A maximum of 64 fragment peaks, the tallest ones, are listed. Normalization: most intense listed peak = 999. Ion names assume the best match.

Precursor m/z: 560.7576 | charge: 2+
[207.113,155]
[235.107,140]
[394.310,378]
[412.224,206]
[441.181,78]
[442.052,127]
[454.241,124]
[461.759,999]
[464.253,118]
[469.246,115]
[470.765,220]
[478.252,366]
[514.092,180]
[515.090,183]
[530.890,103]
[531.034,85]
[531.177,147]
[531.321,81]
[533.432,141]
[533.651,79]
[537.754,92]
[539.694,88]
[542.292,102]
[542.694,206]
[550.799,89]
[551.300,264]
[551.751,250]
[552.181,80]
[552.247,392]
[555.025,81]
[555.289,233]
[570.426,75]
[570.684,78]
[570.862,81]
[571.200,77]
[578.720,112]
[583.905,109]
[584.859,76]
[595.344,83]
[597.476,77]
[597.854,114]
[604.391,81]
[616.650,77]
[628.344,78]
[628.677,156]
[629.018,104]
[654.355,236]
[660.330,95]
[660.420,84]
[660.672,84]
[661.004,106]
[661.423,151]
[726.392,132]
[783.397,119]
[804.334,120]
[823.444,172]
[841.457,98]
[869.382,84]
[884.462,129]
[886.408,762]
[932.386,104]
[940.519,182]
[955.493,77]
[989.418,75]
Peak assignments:
mz,ion
454.241,y4
555.289,y5 +T
654.355,y6 +V
783.397,y7 +E
886.408,y8 +C
235.107,b2 +YA
804.334,b7
932.386,b8 +Q
989.418,b9 +G
869.382,y8-NH3
207.113,a2
551.751,precursor-H2O(2+)
552.247,precursor-NH3(2+)
Top hit: YACEVTHQGL
Reliability: confident, 99%
PTMs: none | Molecular formula: C48H73N13O16S | Calculated monoisotopic mass: 1119.5019 Da | Mass error: -1.1 ppm | Matched intensity: 28% | Bond coverage: 8 of 9 | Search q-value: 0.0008 | Neutral mass: 1119.501 Da | Stretches of unproven order: Y1-A2

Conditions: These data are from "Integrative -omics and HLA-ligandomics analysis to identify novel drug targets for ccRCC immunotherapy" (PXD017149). This sample is of Homo sapiens origin. Sample conditions: material: tumor tissue; clinical group: clear cell renal cell carcinoma; extract: HLA class I peptides (W6/32 immunoprecipitation). The experiment did not involve protease digestion of the sample. Data were collected with CID fragmentation on LTQ Orbitrap.